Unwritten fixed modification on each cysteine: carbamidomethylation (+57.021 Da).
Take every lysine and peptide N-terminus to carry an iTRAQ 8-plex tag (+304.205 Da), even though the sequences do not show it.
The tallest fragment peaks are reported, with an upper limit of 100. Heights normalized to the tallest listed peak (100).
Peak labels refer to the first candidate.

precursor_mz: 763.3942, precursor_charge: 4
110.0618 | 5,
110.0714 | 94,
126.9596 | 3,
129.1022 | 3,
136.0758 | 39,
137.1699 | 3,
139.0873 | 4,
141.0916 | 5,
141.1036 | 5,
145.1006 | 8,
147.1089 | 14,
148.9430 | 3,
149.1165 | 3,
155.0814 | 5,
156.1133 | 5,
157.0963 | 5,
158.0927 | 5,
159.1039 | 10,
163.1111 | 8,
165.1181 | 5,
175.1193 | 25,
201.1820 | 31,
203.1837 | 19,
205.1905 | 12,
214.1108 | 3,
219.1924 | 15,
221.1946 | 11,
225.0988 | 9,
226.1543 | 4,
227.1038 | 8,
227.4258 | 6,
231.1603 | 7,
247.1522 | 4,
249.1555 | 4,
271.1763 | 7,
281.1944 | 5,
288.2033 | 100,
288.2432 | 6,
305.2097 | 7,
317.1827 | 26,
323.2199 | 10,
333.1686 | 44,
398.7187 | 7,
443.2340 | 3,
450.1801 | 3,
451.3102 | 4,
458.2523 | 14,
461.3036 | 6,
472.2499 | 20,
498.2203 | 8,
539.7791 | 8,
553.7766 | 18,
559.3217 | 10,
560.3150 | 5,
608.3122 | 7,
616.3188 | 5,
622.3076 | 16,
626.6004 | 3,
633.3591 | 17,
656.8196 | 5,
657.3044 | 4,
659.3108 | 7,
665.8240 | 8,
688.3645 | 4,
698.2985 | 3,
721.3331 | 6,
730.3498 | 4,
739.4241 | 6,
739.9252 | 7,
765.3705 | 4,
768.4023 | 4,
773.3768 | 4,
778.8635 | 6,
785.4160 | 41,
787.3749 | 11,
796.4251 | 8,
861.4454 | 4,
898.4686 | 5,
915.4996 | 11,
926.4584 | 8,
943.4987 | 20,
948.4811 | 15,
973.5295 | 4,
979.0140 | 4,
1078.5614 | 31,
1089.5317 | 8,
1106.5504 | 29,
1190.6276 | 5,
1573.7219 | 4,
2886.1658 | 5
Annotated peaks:
175.12  y1
288.20  y2
559.32  y5
688.36  y6
785.42  y7
948.48  y8
739.42  y10^2
231.16  b1^2
633.36  b3
317.18  b3^2
796.43  b4
398.72  b4^2
943.50  b5
472.25  b5^2
1106.55  b6
553.78  b6^2
622.31  b7^2
665.82  b8^2
730.35  b9^2
1573.72  b10
787.37  b10^2
158.09  y1-17
271.18  y2-17
768.40  y7-17
926.46  b5-17
1089.53  b6-17
656.82  b8-18^2
657.30  b8-17^2
721.33  b9-18^2
778.86  b10-17^2
915.50  a5
1078.56  a6
129.10  VG-28 internal
157.10  VG internal
225.10  HS internal
227.10  PE internal
498.22  PEVGD internal
110.07  Imm-H
136.08  Imm-Y
739.93  y10^2 iso1
Peptide candidates:
  RGDYFYHSENPKYPEVGDLR - 99%
Modifications: only the fixed ones | Formula: C124[13C]14H204N36[15N]2O40 | Error: -1.0 ppm | Bond coverage: 15 of 19 | Protein match: Transmembrane protein 43 (TMEM43, A0A8C2S8J4) | Position in protein: 270-289 | Organism: Capra hircus | Precursor neutral mass: 3049.548 Da | Order taken from the database: G2-D3, P11-K12, V16-D18

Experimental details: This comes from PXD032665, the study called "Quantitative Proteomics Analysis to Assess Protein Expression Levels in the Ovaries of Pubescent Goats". Species sampled: Capra hircus. Experimental condition: strain: Anhui white goat; material: ovary; itraq mix: prepubertal and pubertal ovaries. Enzyme used for proteolysis: trypsin. Data were collected on Q Exactive HF.